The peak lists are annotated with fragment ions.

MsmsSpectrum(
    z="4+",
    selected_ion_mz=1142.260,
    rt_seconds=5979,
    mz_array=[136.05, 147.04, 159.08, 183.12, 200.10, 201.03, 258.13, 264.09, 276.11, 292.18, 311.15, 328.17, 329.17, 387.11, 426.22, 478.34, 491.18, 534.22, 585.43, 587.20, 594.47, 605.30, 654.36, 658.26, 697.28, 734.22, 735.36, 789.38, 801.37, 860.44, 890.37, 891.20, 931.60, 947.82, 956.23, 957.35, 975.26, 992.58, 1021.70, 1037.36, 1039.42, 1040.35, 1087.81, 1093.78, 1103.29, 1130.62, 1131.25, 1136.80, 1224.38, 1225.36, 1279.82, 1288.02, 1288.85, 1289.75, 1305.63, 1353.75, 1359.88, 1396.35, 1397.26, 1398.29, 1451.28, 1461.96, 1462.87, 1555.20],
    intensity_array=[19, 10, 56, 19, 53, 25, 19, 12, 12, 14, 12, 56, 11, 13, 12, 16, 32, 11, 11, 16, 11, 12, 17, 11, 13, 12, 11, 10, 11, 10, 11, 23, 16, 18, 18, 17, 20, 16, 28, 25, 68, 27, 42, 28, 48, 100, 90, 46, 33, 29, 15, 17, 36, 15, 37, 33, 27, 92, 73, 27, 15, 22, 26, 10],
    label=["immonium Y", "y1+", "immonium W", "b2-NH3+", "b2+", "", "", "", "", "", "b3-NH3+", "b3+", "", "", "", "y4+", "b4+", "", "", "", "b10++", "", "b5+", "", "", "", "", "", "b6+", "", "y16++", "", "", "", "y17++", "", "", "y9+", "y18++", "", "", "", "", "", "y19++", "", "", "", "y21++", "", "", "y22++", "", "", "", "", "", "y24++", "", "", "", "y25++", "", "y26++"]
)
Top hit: AQQYYFDAAEAEAWMSEQELYMMSEEKAKDEQSAVSMLK
Chance of being right: 0.90
Modifications: none | Elemental formula: C198H297N47O69S4 | Cleavages seen: 18 of 38 | From protein: Spectrin beta chain, non-erythrocytic 1 (Sptbn1, Q62261) | Location: 1594-1632 | Organism: Mus musculus

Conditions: The sample under study is from Mus musculus. Sample conditions: strain: TX1072 female embryonic stem cell line or derived clone; material: embryonic stem cell nuclear extract; extract: anti-FLAG immunoprecipitation, on-bead digest. Proteins were digested with trypsin. Mass spectrometer Orbitrap Fusion, fragmentation HCD. Low-resolution MS/MS; allow 0.5 m/z on fragment masses.